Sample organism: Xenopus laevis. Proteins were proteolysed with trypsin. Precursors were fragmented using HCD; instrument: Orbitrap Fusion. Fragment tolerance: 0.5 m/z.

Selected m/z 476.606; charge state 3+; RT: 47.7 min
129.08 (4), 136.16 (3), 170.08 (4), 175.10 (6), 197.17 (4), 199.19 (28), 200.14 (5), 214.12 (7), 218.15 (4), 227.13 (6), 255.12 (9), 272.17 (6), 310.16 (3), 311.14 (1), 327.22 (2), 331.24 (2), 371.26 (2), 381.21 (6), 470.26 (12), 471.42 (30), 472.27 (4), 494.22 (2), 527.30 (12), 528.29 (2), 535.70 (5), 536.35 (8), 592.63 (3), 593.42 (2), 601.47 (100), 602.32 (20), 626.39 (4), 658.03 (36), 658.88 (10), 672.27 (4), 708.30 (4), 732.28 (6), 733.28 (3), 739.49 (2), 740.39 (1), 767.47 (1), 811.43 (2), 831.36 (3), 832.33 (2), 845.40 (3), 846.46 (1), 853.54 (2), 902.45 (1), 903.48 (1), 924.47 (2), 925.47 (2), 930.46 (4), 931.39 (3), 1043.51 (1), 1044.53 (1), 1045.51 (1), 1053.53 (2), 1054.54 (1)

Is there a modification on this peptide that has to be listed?
Negative.

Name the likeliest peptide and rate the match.
IIMELRSDVVPR - high, 99%

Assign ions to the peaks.
601.47 is y10++, 658.03 is y11++, 471.42 is y8++, 199.19 is a2, 470.26 is y4, 255.12 is y2-NH3, 272.17 is y2, 175.10 is y1, 227.13 is b2, 535.70 is y9++, 672.27 is y6, 1053.53 is y9-NH3, 924.47 is y8-NH3, 1054.54 is y9-NH3 isotope

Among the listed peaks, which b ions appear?
b2.

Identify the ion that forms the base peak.
m/z 601.47 is assigned as y10++, that is, the last 10 residues (MELRSDVVPR), charge 2+.